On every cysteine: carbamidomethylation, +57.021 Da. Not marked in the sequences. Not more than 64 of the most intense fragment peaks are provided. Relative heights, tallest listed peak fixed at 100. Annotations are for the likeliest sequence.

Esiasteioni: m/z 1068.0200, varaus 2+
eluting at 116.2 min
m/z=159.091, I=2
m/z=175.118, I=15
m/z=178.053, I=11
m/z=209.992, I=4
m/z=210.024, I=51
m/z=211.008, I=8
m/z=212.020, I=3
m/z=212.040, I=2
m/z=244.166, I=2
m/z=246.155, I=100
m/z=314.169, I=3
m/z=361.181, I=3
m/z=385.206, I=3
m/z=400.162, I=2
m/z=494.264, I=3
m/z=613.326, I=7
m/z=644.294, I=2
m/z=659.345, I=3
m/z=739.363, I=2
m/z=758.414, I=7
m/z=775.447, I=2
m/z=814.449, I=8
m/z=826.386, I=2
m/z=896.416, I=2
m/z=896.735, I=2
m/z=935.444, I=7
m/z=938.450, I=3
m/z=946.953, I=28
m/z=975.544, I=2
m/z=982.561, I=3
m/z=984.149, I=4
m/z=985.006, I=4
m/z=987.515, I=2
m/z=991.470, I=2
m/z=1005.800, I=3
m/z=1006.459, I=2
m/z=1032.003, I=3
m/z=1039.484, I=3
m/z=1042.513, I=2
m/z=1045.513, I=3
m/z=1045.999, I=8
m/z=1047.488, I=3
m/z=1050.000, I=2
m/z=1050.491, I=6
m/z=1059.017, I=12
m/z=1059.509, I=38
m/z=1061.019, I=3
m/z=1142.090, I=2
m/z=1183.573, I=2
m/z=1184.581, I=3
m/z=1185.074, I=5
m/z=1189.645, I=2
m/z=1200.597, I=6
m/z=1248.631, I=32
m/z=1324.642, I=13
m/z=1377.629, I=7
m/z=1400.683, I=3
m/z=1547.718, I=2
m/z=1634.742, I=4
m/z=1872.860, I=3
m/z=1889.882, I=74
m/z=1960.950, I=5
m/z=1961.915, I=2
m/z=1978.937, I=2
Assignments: y1+ (175.12) | y2+ (246.16) | b3+ (314.17) | y3+ (361.18) | b4+ (385.21) | y6+ (659.35) | y7+ (758.41) | y15++ (826.39) | b9+ (935.44) | y18-NH3++ (938.45) | y18++ (946.95) | p-H2O++ (1059.02) | p-NH3++ (1059.51) | y11-NH3+ (1183.57) | y11-NH3+ 13C (1184.58) | y11+ (1200.60) | b13+ (1377.63) | b15+ (1547.72) | y15-NH3+ (1634.74) | b18-NH3+ (1872.86) | b18+ (1889.88)
Call: LEAAVTQAEQQGEVALNDAR and a sodium ion in place of a proton (+21.982 Da), position not fixed by the fragments (confidence 90%)

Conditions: The study covers Homo sapiens and Mus musculus. Proteolytic enzyme: trypsin. The spectra were recorded on Q Exactive.